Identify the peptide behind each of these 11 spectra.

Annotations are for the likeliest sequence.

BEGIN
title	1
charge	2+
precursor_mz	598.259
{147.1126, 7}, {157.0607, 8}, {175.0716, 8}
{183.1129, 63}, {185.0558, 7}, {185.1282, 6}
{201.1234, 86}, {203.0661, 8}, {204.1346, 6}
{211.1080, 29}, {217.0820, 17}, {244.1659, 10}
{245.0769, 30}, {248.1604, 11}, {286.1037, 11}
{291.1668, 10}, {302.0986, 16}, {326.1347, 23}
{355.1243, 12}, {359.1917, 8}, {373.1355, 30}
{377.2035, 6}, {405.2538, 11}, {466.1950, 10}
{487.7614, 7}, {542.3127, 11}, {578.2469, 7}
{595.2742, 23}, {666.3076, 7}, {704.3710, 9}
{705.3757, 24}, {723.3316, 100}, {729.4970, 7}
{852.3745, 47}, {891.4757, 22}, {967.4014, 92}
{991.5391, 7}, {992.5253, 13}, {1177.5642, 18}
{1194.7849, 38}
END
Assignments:
y1 +K	147.1126
y2 +T	248.1604
y3 +E	377.2035
y4 +W(+31.99)	595.2742
y5 +A	666.3076
y6 +G	723.3316
y7 +E	852.3745
y8 +D	967.4014
y3-18	359.1917
y4-17	578.2469
b2-18	211.1080
b3-18	326.1347
a2	201.1234
int DE-28	217.0820
int DE	245.0769
int DEG	302.0986
int DEGA	373.1355
Assignment: EVDEGAW(+31.99)ETK
Conf.: 0.90
Runners-up: n/a
Explained intensity: 62%; Organism: Mus musculus; Precursor neutral mass: 1194.503 Da

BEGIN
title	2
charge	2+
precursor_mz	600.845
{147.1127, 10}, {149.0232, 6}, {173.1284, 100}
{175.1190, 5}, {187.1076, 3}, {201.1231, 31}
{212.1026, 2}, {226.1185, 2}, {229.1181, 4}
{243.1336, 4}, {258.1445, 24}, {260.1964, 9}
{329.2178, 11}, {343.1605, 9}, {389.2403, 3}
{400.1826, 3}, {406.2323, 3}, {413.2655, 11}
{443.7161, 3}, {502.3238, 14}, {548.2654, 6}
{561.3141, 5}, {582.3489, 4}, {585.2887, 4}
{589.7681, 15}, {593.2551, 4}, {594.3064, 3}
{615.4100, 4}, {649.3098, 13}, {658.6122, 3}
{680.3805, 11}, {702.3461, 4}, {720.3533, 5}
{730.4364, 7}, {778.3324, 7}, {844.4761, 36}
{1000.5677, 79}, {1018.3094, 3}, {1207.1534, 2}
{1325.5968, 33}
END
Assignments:
y1 +K	147.1127
y2 +I	260.1964
y3 +E	389.2403
y4 +L	502.3238
y5 +I	615.4100
y6 +D	730.4364
y7 +N	844.4761
y9 +GV	1000.5677
b2 +SL	201.1231
b3 +G	258.1445
a2	173.1284
int DI	229.1181
int LE	243.1336
int NDI	343.1605
Assignment: SLGVNDILEIK
Conf.: 0.99
Runners-up: n/a
Explained intensity: 66%; Organism: Mus musculus; Precursor neutral mass: 1199.675 Da

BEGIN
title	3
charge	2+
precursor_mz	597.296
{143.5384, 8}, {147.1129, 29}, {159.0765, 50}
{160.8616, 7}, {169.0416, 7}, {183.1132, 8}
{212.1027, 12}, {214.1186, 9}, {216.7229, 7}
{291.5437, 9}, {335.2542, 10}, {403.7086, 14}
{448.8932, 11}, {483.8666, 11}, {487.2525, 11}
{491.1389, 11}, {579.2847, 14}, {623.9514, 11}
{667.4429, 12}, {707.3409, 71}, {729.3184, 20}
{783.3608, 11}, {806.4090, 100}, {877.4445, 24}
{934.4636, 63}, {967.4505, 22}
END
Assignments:
y1 +K	147.1129
y5	579.2847
y6 +Q	707.3409
y7 +V	806.4090
y7(2+)	403.7086
y8 +A	877.4445
y9 +G	934.4636
b2 +TG	159.0765
b6	487.2525
Assignment: TGTGAVQTEAMK
Conf.: 0.99
Runners-up: n/a
Explained intensity: 67%; Precursor neutral mass: 1192.577 Da

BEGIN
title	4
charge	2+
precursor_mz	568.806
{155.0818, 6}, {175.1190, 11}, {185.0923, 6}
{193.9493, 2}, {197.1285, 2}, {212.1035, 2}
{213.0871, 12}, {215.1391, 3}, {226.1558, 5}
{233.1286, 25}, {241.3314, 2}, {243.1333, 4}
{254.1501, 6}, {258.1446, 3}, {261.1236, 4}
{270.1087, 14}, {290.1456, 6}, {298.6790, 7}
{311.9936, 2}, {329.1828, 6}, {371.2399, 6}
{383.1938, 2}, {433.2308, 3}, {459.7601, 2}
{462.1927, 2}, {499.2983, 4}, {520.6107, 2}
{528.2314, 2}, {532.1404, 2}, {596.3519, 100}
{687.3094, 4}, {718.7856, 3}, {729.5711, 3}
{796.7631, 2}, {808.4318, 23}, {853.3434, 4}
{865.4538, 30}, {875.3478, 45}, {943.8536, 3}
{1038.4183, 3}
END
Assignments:
y1 +R	175.1190
y3 +PV	371.2399
y5 +GA	499.2983
y6 +P	596.3519
y6(2+)	298.6790
y8 +PD	808.4318
y9 +G	865.4538
y9(2+)	433.2308
b4	329.1828
b3-18	254.1501
int GP	155.0818
int PD-28	185.0923
int PV	197.1285
int PD	213.0871
int SLG	258.1446
int GPD	270.1087
int LGPD	383.1938
Assignment: ASLGPDPGAPVR
Conf.: 0.99
Runners-up: n/a
Explained intensity: 64%; Organism: Mus musculus; Precursor neutral mass: 1135.597 Da

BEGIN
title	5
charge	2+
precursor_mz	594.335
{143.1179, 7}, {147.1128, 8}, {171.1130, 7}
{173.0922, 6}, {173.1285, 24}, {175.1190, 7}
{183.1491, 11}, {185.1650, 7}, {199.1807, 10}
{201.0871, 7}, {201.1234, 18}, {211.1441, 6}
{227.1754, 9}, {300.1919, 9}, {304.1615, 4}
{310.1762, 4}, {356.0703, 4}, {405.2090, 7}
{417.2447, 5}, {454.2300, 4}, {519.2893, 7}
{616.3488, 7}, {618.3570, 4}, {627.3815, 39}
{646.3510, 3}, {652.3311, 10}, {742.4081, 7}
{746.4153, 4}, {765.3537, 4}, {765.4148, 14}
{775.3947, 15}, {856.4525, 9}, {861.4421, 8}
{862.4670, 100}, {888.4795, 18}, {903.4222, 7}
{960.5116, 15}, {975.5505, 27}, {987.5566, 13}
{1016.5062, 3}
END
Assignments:
y1 +R	175.1190
y3 +EL	417.2447
y6 +QET	775.3947
y7 +L	888.4795
y8 +V	987.5566
b2 +LS	201.1234
b3 +V	300.1919
a2	173.1285
Assignment: LSVLQETELR
Conf.: 0.98
Runners-up: n/a
Explained intensity: 23%; Organism: Mus musculus; Precursor neutral mass: 1186.655 Da

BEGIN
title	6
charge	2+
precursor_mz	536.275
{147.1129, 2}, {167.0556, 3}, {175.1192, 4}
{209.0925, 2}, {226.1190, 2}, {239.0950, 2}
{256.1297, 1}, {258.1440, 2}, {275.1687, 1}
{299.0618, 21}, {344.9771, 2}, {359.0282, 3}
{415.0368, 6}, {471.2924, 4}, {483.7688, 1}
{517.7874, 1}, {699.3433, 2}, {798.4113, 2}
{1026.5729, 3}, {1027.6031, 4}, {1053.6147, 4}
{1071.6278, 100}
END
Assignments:
y1 +K	147.1129
y6	699.3433
y7 +V	798.4113
b3-18	256.1297
Assignment: SSVVTQHDAK
Conf.: 0.85
Runners-up: something unlisted [0.15]
Explained intensity: 4%; Organism: Mus musculus; Precursor neutral mass: 1070.535 Da

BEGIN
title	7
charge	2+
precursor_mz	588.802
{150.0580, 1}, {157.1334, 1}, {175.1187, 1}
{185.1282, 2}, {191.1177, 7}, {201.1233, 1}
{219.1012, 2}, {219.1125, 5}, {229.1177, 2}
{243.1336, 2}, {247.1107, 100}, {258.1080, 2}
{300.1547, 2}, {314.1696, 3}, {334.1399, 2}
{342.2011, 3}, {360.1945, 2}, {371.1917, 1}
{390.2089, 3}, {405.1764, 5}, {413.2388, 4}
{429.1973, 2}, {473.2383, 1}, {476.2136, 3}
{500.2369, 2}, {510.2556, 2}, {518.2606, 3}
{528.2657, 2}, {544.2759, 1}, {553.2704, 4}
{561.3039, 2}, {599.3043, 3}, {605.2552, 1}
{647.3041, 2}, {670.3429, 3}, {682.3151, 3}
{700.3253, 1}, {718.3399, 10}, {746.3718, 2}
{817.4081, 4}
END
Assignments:
y1 +M	150.0580
y2 +P	247.1107
y3 +I	360.1945
b2 +AF	219.1125
b4 +AD	405.1764
b5 +A	476.2136
b7 +LE	718.3399
b8 +V	817.4081
b7-18	700.3253
a2	191.1177
int AL-28	157.1334
int AL	185.1282
int EV-28	201.1233
int EV	229.1177
int LE	243.1336
int ADA	258.1080
int DAL	300.1547
int ALE	314.1696
int FAD	334.1399
int LEV	342.2011
int ADAL	371.1917
int ALEV	413.2388
int DALE	429.1973
Assignment: AFADALEVIPM
Conf.: 0.98
Runners-up: n/a
Explained intensity: 82%; Organism: Mus musculus; Precursor neutral mass: 1175.589 Da

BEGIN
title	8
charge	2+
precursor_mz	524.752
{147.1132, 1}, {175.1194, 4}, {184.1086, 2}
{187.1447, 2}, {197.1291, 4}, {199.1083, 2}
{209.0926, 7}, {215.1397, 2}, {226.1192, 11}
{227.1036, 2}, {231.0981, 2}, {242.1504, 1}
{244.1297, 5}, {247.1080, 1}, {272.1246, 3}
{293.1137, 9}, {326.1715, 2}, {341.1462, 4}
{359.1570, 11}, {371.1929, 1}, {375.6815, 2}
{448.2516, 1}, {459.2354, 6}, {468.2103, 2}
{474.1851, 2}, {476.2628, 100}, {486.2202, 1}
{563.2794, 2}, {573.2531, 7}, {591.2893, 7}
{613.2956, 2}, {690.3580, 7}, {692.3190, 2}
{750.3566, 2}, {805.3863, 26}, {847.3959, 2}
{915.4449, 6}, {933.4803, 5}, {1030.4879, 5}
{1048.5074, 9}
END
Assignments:
y1 +R	175.1194
y4 +PGF	476.2628
y5 +D	591.2893
y6 +V	690.3580
y7 +D	805.3863
y8 +K	933.4803
b2 +DK	244.1297
b3 +D	359.1570
b5 +VD	573.2531
y4-17	459.2354
b2-18	226.1192
b2-17	227.1036
b3-18	341.1462
precursor	1048.5074
Assignment: DKDVDPGFR
Conf.: 0.90
Runners-up: n/a
Explained intensity: 75%; Precursor neutral mass: 1047.489 Da

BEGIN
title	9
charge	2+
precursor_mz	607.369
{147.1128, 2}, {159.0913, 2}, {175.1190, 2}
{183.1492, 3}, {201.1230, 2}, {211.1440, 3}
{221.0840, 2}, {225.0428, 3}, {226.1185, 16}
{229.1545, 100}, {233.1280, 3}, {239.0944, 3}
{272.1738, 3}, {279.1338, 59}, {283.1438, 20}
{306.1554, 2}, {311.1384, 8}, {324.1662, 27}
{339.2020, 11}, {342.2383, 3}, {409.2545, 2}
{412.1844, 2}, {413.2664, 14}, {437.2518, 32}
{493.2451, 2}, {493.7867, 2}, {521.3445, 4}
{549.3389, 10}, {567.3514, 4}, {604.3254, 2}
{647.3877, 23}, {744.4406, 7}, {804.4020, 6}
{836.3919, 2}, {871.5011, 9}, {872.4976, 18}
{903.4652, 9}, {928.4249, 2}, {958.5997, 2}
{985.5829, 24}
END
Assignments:
y2 +PL	229.1545
y3 +L	342.2383
y5 +PQ	567.3514
b3 +SVH	324.1662
b4 +I	437.2518
b6 +PL	647.3877
b7 +P	744.4406
b8 +Q	872.4976
b9 +L	985.5829
y2-18	211.1440
b3-18	306.1554
a4	409.2545
int PQ	226.1185
int LPQ	339.2020
int PLPQL	549.3389
Assignment: SVHIPLPQLPL
Conf.: 0.99
Runners-up: n/a
Explained intensity: 62%; Precursor neutral mass: 1212.723 Da

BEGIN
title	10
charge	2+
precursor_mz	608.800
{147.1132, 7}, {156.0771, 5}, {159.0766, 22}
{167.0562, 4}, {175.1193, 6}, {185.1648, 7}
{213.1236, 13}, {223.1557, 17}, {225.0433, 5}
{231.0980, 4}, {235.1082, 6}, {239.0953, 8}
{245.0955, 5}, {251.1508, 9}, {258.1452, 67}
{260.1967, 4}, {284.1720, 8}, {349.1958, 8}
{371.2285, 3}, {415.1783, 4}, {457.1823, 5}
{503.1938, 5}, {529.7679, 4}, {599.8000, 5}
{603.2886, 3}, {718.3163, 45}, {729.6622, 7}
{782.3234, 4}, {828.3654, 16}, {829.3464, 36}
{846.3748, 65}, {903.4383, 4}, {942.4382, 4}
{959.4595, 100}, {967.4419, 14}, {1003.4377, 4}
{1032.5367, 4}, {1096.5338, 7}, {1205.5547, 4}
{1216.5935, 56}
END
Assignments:
y1 +K	147.1132
y2 +H	284.1720
y4 +TW(+31.99)	603.2886
y5 +D	718.3163
y6 +Q	846.3748
y7 +I	959.4595
y8(2+) +V	529.7679
b2 +TG	159.0766
b3 +V	258.1452
b4 +I	371.2285
y6-18	828.3654
y6-17	829.3464
y6-17(2+)	415.1783
y7-17	942.4382
precursor-18(2+)	599.8000
precursor	1216.5935
int TW(+31.99)H	457.1823
Assignment: TGVIQDTW(+31.99)HK
Conf.: 0.90
Runners-up: n/a
Explained intensity: 75%; Organism: Mus musculus; Precursor neutral mass: 1215.585 Da

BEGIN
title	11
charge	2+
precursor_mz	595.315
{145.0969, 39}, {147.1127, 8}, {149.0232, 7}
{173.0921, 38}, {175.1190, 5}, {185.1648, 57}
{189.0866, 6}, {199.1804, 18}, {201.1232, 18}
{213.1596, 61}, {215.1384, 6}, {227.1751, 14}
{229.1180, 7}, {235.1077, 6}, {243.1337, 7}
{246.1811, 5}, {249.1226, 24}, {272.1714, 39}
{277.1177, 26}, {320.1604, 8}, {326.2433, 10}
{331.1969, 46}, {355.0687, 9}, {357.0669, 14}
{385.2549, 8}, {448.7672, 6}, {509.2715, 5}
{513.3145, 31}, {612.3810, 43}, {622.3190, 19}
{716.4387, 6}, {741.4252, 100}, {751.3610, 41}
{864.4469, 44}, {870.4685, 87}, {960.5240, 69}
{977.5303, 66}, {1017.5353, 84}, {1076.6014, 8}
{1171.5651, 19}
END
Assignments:
y1 +R	175.1190
y2 +P	272.1714
y3 +L	385.2549
y4 +Q	513.3145
y5 +V	612.3810
y6 +E	741.4252
y7 +E	870.4685
y8 +F	1017.5353
y8(2+)	509.2715
b2 +TA	173.0921
b3 +F	320.1604
a2	145.0969
int EV-28	201.1232
int EV	229.1180
int FE-28	249.1226
int FE	277.1177
Assignment: TAFEEVQLPR
Conf.: 0.99
Runners-up: n/a
Explained intensity: 50%; Organism: Mus musculus; Precursor neutral mass: 1188.615 Da

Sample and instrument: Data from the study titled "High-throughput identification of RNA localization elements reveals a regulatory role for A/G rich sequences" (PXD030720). Biological source: Mus musculus. The proteins had been digested by trypsin. Run on Q Exactive HF. The peak lists were processed by MaxQuant, which moves fragments of known charge to their 1+ m/z.